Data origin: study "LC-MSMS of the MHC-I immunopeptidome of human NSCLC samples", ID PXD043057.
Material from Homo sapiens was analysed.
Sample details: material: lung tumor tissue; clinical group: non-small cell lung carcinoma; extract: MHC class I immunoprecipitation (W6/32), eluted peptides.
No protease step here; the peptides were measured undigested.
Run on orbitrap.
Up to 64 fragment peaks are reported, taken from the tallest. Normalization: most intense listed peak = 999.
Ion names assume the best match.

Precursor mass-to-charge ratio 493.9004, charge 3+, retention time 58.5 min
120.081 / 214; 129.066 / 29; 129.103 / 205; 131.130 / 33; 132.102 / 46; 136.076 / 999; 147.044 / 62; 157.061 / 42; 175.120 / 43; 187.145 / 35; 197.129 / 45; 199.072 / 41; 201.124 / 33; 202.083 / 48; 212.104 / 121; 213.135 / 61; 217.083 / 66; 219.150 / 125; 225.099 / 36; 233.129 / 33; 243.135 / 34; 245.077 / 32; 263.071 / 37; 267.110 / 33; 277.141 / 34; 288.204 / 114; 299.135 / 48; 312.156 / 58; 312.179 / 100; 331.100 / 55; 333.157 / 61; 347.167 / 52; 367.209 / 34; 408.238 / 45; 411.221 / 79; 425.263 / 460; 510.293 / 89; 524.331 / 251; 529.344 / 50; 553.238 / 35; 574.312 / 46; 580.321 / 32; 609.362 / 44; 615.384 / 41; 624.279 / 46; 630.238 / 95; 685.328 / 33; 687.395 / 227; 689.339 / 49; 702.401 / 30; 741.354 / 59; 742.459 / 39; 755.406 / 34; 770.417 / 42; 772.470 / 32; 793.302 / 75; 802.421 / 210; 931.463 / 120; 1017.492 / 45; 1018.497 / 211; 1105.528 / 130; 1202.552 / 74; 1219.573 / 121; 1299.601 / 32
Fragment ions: 132.102 y1, 288.204 y2, 425.263 y3, 213.135 y3++, 524.331 y4, 687.395 y5, 802.421 y6, 931.463 y7, 1018.497 y8, 1105.528 y9, 1219.573 y10, 793.302 b7, 408.238 y3-NH3, 1202.552 y10-NH3, 1299.601 y11-NH3, 233.129 a2, 199.072 internal SE-H2O, 202.083 internal NS, 212.104 internal PN, 217.083 internal SE, 245.077 internal ED, 299.135 internal PNS, 630.238 internal PNSSED, 136.076 immonium Y
Leading candidate: YPNSSEDYVHRI
Match probability: 0.99
Monoisotopic mass: 1478.6790 Da; Cleavages seen: 10 of 11; Organism: Homo sapiens; Residues whose order the peaks leave open: Y1-P2